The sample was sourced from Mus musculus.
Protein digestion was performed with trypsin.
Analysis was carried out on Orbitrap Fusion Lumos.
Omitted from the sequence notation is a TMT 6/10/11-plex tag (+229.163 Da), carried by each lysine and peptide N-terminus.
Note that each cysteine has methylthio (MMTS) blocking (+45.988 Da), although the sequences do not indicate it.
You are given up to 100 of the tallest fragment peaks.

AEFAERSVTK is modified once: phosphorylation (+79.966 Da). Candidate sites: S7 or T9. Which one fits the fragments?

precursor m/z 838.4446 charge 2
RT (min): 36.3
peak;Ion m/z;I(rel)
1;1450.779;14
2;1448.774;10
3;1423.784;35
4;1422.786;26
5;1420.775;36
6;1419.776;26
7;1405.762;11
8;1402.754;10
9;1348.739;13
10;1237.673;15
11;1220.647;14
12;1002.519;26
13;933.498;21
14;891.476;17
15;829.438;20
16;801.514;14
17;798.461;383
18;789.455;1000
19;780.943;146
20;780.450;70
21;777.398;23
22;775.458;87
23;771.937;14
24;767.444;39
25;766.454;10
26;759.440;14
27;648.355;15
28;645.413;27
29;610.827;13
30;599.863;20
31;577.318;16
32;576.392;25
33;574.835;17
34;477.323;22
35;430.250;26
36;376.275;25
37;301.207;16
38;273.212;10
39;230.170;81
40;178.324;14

Position of the modification: S7. Written out: AEFAERS(ph)VTK. Placement on S7 fits y2 at 477.323 and y3 at 576.392; placement on T9 does not.

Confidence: near certain
Fragment ions: y1 = 376.28; y2 = 477.32; y3 = 576.39; b1 = 301.21; b2 = 430.25; b3 = 577.32; b4 = 648.36; b5 = 777.40; b6 = 933.50; y4-H3PO4 = 645.41; y5-H3PO4 = 801.51; y8-H3PO4 2+ = 574.84; b7-H3PO4 = 1002.52; a1 = 273.21; precursor-H3PO4 2+ = 789.46; precursor-H2O 2+ = 829.44; tag ion = 230.17